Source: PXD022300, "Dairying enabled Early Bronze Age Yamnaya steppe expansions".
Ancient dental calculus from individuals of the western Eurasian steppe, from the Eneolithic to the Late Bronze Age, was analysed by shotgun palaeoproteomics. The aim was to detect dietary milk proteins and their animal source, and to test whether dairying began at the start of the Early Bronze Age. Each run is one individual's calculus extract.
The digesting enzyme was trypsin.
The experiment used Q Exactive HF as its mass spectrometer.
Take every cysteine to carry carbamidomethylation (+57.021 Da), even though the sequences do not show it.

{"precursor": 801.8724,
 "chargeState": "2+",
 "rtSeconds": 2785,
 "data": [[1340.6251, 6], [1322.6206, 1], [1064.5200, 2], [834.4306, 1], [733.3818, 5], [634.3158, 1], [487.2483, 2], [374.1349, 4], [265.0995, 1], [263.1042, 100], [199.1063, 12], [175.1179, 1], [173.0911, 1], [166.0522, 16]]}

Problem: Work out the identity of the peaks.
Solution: y2 263.1042, y1 166.0522, y2-CH4SO 199.1063, b12 1340.6251, b7 733.3818, y3-H2O 374.1349, b10 1064.5200, b5 487.2483, b8 834.4306, b6 634.3158, b12-H2O 1322.6206, b2 173.0911

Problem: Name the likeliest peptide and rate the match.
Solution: TAAKDFVTTEFEPM[Oxidation]
Est. probability: 98%